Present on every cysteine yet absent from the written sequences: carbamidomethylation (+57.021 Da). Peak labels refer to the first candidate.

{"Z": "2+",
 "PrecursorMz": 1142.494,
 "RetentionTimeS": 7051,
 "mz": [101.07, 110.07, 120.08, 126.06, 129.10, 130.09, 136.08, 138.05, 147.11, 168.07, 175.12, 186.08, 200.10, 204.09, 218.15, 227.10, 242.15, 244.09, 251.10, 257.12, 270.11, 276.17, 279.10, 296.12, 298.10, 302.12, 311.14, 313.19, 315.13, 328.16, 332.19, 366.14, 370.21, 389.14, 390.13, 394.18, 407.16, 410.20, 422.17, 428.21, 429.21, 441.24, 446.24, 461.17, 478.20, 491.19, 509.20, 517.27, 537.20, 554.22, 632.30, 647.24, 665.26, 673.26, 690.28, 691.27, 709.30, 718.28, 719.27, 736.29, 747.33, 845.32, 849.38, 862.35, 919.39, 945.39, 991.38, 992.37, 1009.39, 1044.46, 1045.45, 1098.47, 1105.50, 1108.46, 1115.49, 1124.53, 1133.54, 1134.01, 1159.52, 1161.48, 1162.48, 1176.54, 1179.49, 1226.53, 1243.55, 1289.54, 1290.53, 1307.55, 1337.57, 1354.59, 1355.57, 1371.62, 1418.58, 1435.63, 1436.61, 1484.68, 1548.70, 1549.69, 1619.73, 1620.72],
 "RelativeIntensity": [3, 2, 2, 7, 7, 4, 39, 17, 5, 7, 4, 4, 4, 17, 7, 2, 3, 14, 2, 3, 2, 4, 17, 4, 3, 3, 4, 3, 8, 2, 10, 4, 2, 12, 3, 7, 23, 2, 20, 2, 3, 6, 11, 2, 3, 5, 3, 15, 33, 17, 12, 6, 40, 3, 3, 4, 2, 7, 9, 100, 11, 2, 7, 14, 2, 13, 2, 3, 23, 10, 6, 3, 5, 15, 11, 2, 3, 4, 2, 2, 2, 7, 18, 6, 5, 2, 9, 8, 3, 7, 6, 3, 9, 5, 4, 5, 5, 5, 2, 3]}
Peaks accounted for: y1 +K at 147.11, y2 +A at 218.15, y3 +N at 332.19, y4 +N at 446.24, y5 +A at 517.27, y6 +D at 632.30, y7 +D at 747.33, y8 +D at 862.35, y9 +M[+15.9949] at 1009.39, y10 +V at 1108.46, y11 +A at 1179.49, y12 +Q at 1307.55, y14 +LQ at 1548.70, y15 +A at 1619.73, b3 +[-17.0265]-QFY at 422.17, b4 +D at 537.20, b5 +Q at 665.26, b6 +A at 736.29, b7 +L at 849.38, b9 +QQ at 1105.50, b10 +A at 1176.54, y1-H2O at 129.10, y1-NH3 at 130.09, y4-NH3 at 429.21, y9-CH4SO at 945.39, y9-H2O at 991.38, y9-NH3 at 992.37, y10-CH4SO at 1044.46, y11-CH4SO at 1115.49, y11-H2O at 1161.48, y11-NH3 at 1162.48, y12-CH4SO at 1243.55, y12-H2O at 1289.54, y12-NH3 at 1290.53, y13-CH4SO at 1371.62, y13-NH3 at 1418.58, y13-H2O++ at 709.30, b5-H2O at 647.24, b6-H2O at 718.28, b6-NH3 at 719.27, a3 at 394.18, a4 at 509.20, int. QA at 200.10, int. LQ at 242.15, int. DQ at 244.09, int. YD-CO at 251.10, int. QQ at 257.12, int. YD at 279.10, int. QAL at 313.19, int. DQA at 315.13, int. QQA at 328.16, int. LQQ at 370.21, int. YDQ at 407.16, int. DQAL at 428.21, int. QALQ at 441.24, int. YDQA at 478.20, int. FYDQ at 554.22, Q immonium at 101.07, F immonium at 120.08, Y immonium at 136.08, y15 isotope at 1620.72
Matches:
1. [-17.0265]-QFYDQALQQAVM[+15.9949]DDDANNAK: 99%
Mods: cyclisation to pyroglutamate on the N-terminus and oxidation on M12 | Intensity explained: 78% | Bond coverage: 17 of 19 | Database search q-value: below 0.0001 | Source protein: CD81 antigen (Cd81, P35762) | Organism: Mus musculus | Observed mass: 2282.973 Da | Stretches of unproven order: Q1-Y3

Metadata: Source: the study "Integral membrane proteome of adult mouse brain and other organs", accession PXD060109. Sample source (organism): Mus musculus. Experimental condition: genotype: wild type; material: forebrain; extract: integral membrane fraction (carbonate-extracted); time: adult. Protein digestion was performed with trypsin.